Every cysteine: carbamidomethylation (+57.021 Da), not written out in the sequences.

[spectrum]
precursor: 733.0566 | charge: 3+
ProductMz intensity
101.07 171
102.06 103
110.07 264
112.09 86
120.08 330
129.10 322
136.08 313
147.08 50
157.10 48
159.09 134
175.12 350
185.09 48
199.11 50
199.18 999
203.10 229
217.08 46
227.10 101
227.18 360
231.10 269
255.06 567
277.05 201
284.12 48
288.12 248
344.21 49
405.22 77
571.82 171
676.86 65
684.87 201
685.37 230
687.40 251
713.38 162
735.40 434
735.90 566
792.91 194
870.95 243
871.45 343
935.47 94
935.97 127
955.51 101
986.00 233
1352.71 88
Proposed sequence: LITEGVDTPEGLAVDWIGRR
Estimated confidence: fairly confident, 90%
Modifications: none
Elemental formula: C97H157N27O31
Monoisotopic mass: 2196.1539 Da
Error: -2.7 ppm
Share of listed intensity explained: 74%
Bond coverage: 9 of 19
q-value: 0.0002
Order not fixed by the main ion series: G5-V6, P9-E10, G11-D15, W16-R19
Annotated peaks: immonium E at 102.06 | immonium R-NH3 at 112.09 | int. GV-CO at 129.10 | int. GV at 157.10 | immonium W at 159.09 | y1 at 175.12 | int. TP at 199.11 | a2 at 199.18 | int. TE-CO at 203.10 | int. DT at 217.08 | int. PE at 227.10 | b2 at 227.18 | int. TE at 231.10 | int. PEG at 284.12 | int. TEG at 288.12 | y5++ at 344.21 | y10++ at 571.82 | y12++ at 684.87 | y12++ M+1 at 685.37 | y5 at 687.40 | y13++ at 735.40 | y13++ M+1 at 735.90 | y14++ at 792.91 | y16++ at 870.95 | y16++ M+1 at 871.45 | y17++ at 935.47 | y17++ M+1 at 935.97 | y8-NH3 at 955.51 | y18++ at 986.00

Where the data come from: In terms of species, the sample is from Rattus norvegicus. Proteins were cut into peptides with trypsin.